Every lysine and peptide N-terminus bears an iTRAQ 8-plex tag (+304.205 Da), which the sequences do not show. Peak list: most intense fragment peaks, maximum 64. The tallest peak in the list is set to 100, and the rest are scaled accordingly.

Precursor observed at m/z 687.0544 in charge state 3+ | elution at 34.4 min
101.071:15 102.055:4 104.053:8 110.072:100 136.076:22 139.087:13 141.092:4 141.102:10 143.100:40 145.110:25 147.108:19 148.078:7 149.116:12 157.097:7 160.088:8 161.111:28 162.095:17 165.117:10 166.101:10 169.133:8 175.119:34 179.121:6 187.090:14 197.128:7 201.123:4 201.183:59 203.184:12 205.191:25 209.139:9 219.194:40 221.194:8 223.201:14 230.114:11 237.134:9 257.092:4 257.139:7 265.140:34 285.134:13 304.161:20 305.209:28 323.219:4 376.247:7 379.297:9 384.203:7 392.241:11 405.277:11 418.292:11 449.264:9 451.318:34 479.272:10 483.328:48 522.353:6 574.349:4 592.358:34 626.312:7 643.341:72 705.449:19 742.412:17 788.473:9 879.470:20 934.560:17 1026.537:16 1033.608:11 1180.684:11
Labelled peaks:
* 175.12 = y1 +R
* 304.16 = y2 +E
* 643.34 = y5 +PLE
* 742.41 = y6 +V
* 879.47 = y7 +H
* 1026.54 = y8 +F
* 392.24 = b1 +S
* 479.27 = b2 +S
* 592.36 = b3 +I
* 705.45 = b4 +I
* 934.56 = b6 +TQ
* 1033.61 = b7 +V
* 1180.68 = b8 +F
* 265.14 = y4-NH3 2+
* 626.31 = y5-NH3
* 574.35 = b3-H2O
* 788.47 = b5-H2O
* 384.20 = internal VFH
* 101.07 = imm Q
* 102.06 = imm E
* 110.07 = imm H
Peptide: SSIITQVFHVPLEER, very high, 99%
Formula: C86[13C]7H151N24[15N]O27 | Monoisotopic mass: 2058.1416 Da | Mass error: -0.1 ppm | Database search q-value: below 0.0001 | From protein: Vigilin (A0A3Q1EXW4) | Organism: Acanthochromis polyacanthus

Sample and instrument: Source organism: Acanthochromis polyacanthus. Conditions of this sample: material: whole brain; time: juvenile, 5 weeks old; extract: protein, tryptic peptides, SCX fractionated; mixed channels: control and elevated CO2 (short-term, long-term, inter-generational) for sensitive and tolerant parental phenotypes. Proteolysis: trypsin. Analysis was carried out on Q Exactive HF.